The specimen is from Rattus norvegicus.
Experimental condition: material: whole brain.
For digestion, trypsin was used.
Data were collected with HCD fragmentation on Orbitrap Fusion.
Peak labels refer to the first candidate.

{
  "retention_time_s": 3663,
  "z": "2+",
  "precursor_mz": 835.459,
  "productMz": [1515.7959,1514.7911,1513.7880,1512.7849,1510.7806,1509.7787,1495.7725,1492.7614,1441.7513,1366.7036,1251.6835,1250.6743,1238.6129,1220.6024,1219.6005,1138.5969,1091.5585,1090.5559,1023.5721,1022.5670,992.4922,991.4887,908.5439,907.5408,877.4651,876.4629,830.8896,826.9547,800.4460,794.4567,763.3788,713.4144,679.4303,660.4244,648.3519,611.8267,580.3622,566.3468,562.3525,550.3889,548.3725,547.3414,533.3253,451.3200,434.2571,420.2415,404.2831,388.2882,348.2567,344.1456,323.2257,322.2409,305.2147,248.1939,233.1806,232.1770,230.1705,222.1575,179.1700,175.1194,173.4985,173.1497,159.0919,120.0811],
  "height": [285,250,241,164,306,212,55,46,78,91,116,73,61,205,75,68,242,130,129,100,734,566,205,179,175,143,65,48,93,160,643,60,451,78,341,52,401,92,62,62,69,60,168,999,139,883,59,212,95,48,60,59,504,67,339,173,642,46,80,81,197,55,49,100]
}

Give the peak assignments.
451.3200 [y1]; 580.3622 [y2]; 679.4303 [y3]; 794.4567 [y4]; 907.5408 [y5]; 1022.5670 [y6]; 1250.6743 [y8]; 420.2415 [b1]; 533.3253 [b2]; 648.3519 [b3]; 763.3788 [b4]; 876.4629 [b5]; 991.4887 [b6]; 1090.5559 [b7]; 1219.6005 [b8]; 562.3525 [y2-H2O]; 826.9547 [prec-NH3^2]; 344.1456 [internal LDD]; 305.2147 [tag ion]; 908.5439 [y5+i]

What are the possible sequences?
(tmtpro)-DLDDLDVEK(tmtpro) (confident)

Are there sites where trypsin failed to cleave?
Zero.

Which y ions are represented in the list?
y1, y2, y3, y4, y5, y6 and y8.

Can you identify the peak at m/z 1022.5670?
The peak at m/z 1022.5670 belongs to y6, i.e. the last 6 residues (DLDVEK), charge 1+.

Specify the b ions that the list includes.
b1, b2, b3, b4, b5, b6, b7 and b8.